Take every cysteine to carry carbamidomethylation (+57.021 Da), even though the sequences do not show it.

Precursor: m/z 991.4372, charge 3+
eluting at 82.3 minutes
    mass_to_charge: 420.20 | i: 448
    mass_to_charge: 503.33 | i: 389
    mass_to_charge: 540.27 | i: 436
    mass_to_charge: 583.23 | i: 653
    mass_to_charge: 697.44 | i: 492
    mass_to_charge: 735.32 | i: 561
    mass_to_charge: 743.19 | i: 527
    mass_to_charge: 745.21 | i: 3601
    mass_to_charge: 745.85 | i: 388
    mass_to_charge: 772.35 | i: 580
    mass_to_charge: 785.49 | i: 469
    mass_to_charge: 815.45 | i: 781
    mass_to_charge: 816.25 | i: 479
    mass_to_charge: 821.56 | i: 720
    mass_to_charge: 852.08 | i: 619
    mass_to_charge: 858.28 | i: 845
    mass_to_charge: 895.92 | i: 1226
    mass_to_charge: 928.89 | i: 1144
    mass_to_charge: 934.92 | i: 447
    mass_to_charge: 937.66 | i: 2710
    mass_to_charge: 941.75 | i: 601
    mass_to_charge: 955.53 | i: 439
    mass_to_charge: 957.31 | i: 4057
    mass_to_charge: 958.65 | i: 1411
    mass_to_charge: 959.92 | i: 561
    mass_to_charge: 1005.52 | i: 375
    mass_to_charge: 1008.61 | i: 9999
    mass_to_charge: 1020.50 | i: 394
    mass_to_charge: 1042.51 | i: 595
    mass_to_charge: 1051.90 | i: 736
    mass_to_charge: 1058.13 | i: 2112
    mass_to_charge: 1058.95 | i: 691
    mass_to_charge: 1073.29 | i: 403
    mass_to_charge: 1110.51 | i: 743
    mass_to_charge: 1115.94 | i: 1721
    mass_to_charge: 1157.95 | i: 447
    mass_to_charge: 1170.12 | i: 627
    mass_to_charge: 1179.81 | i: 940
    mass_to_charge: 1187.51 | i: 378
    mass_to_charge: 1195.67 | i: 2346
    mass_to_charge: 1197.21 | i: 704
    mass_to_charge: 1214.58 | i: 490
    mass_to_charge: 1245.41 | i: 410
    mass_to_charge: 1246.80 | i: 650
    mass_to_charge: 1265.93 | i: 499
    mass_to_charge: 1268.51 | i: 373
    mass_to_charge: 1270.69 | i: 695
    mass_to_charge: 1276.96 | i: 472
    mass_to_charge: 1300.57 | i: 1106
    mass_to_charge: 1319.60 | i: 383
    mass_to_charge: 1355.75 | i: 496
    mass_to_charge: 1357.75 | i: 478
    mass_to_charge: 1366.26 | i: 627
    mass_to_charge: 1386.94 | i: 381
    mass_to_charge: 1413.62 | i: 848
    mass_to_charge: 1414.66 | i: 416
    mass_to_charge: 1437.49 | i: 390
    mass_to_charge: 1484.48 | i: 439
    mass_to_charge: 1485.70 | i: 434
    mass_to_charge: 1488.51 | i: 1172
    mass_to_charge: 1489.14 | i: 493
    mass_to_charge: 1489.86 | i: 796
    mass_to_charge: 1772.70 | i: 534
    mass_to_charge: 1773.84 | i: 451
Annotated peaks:
697.44: y6
1042.51: y9
1488.51: y13
745.21: y13++
895.92: y16++
959.92: y17++
1008.61: y18++
1058.13: y19++
1115.94: y20++
1195.67: y21++
1276.96: y22++
420.20: b3
583.23: b4
743.19: b5
858.28: b6
957.31: b7
1484.48: b12
1300.57: b22++
1413.62: b11 or b24++
Call: [+27.9949]-LYDYCDVPQCAAPSFDCGKPQVEPK 90%
PTMs: formylation on the N-terminus | Molecular formula: C129H190N32O43S3 | Monoisotopic mass: 2971.2827 Da | Matched intensity: 55% | Bonds covered: 11 of 24 | Neutral mass: 2971.290 Da | Stretches of unproven order: L1-D3, C10-A12, P13-D16, C17-K19, P20-V22, E23-K25

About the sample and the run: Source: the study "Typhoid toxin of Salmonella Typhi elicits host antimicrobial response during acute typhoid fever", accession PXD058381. The sample is from Homo sapiens. Sample conditions: material: blood plasma, immunodepleted of 14 abundant proteins. The sample was digested using trypsin. Recorded with CID fragmentation (instrument: LTQ Orbitrap Elite). MS2 resolution: low (0.5 m/z tolerance).